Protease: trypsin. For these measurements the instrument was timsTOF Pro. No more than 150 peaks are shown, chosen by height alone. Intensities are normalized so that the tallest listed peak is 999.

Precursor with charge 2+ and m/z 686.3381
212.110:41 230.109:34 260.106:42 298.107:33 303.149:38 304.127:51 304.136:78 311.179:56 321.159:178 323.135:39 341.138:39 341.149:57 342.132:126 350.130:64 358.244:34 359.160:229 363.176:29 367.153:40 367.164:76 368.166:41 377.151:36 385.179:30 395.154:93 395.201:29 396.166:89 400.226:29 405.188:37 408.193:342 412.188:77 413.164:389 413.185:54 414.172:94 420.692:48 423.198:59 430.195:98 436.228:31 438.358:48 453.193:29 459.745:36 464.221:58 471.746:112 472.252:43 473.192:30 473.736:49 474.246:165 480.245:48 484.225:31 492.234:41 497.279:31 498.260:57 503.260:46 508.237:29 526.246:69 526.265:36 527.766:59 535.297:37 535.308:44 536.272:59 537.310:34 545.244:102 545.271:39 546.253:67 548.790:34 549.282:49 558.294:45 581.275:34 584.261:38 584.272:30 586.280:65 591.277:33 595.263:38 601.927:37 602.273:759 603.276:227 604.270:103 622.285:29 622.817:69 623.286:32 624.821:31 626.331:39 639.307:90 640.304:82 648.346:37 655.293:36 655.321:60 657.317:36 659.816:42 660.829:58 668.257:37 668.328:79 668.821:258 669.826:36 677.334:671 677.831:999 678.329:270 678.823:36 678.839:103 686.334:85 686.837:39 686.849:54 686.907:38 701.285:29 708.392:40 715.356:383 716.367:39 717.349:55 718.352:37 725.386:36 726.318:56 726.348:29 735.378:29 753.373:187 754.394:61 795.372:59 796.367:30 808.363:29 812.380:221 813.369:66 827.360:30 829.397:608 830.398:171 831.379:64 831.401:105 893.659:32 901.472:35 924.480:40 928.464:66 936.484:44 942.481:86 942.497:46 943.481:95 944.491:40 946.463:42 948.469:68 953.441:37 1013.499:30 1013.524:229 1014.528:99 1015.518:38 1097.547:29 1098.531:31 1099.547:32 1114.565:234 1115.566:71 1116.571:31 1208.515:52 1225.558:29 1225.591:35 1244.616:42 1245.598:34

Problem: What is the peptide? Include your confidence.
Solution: QETAINIGHSC[Propionamide]K (confidence 99%)

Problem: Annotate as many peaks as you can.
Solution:
- 303.15: y2-H2O
- 304.14: y2-NH3
- 321.16: y2
- 341.15: b3-H2O
- 342.13: b3-NH3
- 359.16: b3
- 395.20: int IGHS
- 408.19: y3
- 412.19: b4-H2O
- 413.16: b4-NH3
- 414.17: b4-NH3 M+1
- 430.20: b4
- 471.75: y8^2+
- 472.25: y8^2+ M+1
- 473.74: b9-H2O^2+
- 498.26: y9-H2O^2+
- 526.25: b5-NH3
- 526.27: b10^2+
- 545.24: y4
- 548.79: y10-H2O^2+
- 549.28: y10-NH3^2+
- 584.26: y5-H2O
- 602.27: y5
- 603.28: y5 M+1
- 604.27: b11-H2O^2+
- 639.31: b6-H2O
- 657.32: b6
- 677.33: precursor-H2O^2+
- 677.83: precursor-NH3^2+
- 678.33: precursor-NH3^2+ M+1
- 686.33: precursor^2+
- 686.84: precursor^2+ M+1
- 715.36: y6
- 753.37: b7-NH3
- 812.38: y7-NH3
- 829.40: y7
- 830.40: y7 M+1
- 831.40: y7 M+2
- 924.48: y8-H2O
- 942.48: y8
- 943.48: y8 M+1
- 944.49: y8 M+2
- 946.46: b9-H2O
- 1013.52: y9
- 1014.53: y9 M+1
- 1097.55: y10-NH3
- 1114.57: y10
- 1115.57: y10 M+1
- 1116.57: y10 M+2
- 1208.52: b11-NH3
- 1225.56: b11
- 1225.59: y11-H2O

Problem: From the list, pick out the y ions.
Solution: y2, y3, y4, y5, y6, y7, y8, y9 and y10.

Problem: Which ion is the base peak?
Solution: The ion precursor-NH3^2+ accounts for m/z 677.831: the whole peptide after loss of ammonia.

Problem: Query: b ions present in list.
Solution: b3, b4, b6, b10 and b11.